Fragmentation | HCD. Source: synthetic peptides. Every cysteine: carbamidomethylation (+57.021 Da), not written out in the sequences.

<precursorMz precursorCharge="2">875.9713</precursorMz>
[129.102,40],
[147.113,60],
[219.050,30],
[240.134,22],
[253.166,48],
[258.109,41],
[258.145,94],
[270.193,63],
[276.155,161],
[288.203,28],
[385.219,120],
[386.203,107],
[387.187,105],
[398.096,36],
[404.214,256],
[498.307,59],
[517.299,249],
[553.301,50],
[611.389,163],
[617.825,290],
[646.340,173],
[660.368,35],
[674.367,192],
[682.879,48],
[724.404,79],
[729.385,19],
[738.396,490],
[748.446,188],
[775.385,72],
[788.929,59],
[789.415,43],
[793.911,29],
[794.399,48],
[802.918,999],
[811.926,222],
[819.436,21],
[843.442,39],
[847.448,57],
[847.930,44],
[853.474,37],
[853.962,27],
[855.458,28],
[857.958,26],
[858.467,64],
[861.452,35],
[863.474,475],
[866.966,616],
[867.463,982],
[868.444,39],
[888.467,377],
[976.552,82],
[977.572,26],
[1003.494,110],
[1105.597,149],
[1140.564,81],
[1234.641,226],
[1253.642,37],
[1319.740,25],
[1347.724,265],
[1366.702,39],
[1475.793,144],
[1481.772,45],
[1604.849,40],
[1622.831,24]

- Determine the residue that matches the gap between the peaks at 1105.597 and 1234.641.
  The difference is 129.044, which corresponds to glutamate (E), residue mass 129.043.

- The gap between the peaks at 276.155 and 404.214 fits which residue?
  For a gap of 128.059, the match is glutamine (Q), with residue mass 128.059.

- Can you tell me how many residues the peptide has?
  14 amino acid residues.

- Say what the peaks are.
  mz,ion
147.11,y1 +K
276.16,y2 +E
404.21,y3 +Q
517.30,y4 +I
646.34,y5 +E
775.39,y6 +E
888.47,y7 +L
1003.49,y8 +D
1140.56,y9 +H
1253.64,y10 +L
819.44,y13^2+ +RDI
270.19,b2 +IR
385.22,b3 +D
498.31,b4 +I
611.39,b5 +L
748.45,b6 +H
863.47,b7 +D
976.55,b8 +L
1105.60,b9 +E
553.30,b9^2+
1234.64,b10 +E
617.83,b10^2+
1347.72,b11 +I
674.37,b11^2+
1475.79,b12 +Q
738.40,b12^2+
802.92,b13^2+ +E
129.10,y1-H2O
258.15,y2-H2O
386.20,y3-H2O
387.19,y3-NH3
253.17,b2-NH3
729.39,b12-H2O^2+
793.91,b13-H2O^2+
794.40,b13-NH3^2+
1319.74,a11
866.97,precursor-H2O^2+
867.46,precursor-NH3^2+
258.11,internal QE

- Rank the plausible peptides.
  IRDILHDLEEIQEK
Confidence: confident, 99%
Close rivals: none in contention

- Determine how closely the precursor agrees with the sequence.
  Computed m/z 875.9703, giving +1.1 ppm error.

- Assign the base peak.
  At m/z 802.918 the ion is b13^2+, which denotes the first 13 residues (IRDILHDLEEIQE), charge 2+.

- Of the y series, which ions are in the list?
  y1, y2, y3, y4, y5, y6, y7, y8, y9, y10 and y13.

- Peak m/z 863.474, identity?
  Peak m/z 863.474 -> b7: the first 7 residues (IRDILHD), charge 1+.